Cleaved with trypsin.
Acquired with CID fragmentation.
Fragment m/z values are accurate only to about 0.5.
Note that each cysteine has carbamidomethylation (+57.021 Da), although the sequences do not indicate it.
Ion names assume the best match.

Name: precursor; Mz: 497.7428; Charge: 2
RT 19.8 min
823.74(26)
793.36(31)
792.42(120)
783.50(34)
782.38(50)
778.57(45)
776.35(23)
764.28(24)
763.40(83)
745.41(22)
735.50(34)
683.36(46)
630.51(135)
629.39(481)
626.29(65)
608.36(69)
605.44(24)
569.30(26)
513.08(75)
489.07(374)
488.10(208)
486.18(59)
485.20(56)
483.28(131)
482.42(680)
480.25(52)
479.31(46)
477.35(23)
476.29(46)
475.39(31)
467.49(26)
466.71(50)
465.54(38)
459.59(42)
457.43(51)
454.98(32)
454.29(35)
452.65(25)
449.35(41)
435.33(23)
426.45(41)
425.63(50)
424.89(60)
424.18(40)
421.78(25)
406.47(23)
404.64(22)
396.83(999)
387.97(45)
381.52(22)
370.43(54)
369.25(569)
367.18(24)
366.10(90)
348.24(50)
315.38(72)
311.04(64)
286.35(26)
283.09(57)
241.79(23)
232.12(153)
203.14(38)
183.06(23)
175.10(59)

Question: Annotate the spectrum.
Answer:
232.12: y2+ +GR
369.25: y3+ +H
482.42: y4+ +L
629.39: y5+ +F
792.42: y6+ +Y
396.83: y6++
203.14: b2+ +SD
366.10: b3+ +Y
626.29: b5+ +FL
763.40: b6+ +H
608.36: b5-H2O+
745.41: b6-H2O+
489.07: prec-H2O++
367.18: b3+ M+1
370.43: y3+ M+1
483.28: y4+ M+1
630.51: y5+ M+1
764.28: b6+ M+1
793.36: y6+ M+1

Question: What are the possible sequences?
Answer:
- SDYFLHGR	very strong

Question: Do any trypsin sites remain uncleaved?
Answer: Missed sites: 0.

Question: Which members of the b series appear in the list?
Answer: b2, b3, b5 and b6.

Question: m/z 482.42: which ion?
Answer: The peak at m/z 482.42 is y4+: the last 4 residues (LHGR), charge 1+.

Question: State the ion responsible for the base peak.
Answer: The ion at m/z 396.83 is y6++, corresponding to the last 6 residues (YFLHGR), charge 2+.